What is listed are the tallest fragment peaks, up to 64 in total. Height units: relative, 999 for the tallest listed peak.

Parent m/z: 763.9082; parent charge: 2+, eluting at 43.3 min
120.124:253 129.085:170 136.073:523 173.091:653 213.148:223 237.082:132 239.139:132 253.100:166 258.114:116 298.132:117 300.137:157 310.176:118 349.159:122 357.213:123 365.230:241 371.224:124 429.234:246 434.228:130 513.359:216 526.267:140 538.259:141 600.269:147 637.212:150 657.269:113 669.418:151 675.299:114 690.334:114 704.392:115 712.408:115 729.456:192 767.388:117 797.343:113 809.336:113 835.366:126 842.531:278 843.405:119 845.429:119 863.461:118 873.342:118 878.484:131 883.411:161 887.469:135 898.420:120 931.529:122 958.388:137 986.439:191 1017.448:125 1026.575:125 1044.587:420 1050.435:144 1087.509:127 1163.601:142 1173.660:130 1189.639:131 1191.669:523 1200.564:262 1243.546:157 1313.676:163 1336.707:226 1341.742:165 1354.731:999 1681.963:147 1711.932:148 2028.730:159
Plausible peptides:
#1 KATLVCLISDFYPG: fairly confident, 90%
PTMs: none; Formula: C71H111N15O20S; Calculated monoisotopic mass: 1525.7851 Da; Mass error: +11.0 ppm; Cleavages seen: 6 of 13; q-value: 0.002; Order not fixed by the main ion series: K1-V5, C6-L7, S9-D10, P13-G14
Labelled peaks: 136.073 is Imm-Y, 173.091 is y2, 365.230 is b7++, 513.359 is b5, 712.408 is b7-NH3, 729.456 is b7, 842.531 is b8, 1026.575 is b10-H2O, 1044.587 is b10, 1173.660 is b11-H2O, 1191.669 is b11, 1336.707 is b12-H2O, 1354.731 is b12

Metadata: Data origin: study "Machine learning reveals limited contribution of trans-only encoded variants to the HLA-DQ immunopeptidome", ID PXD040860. The sample was obtained from Homo sapiens. Conditions of this sample: run type: fraction series; strain: IHW09023; material: HLA-homozygous B lymphoblastoid cells; medium: RPMI with 15% fetal bovine serum and sodium pyruvate; extract: HLA-DQ-bound peptides (SPVL3 antibody affinity eluate); fraction: RP-HPLC fraction 27. These peptides were analyzed without prior protease digestion. For these measurements the instrument was TripleTOF 5600.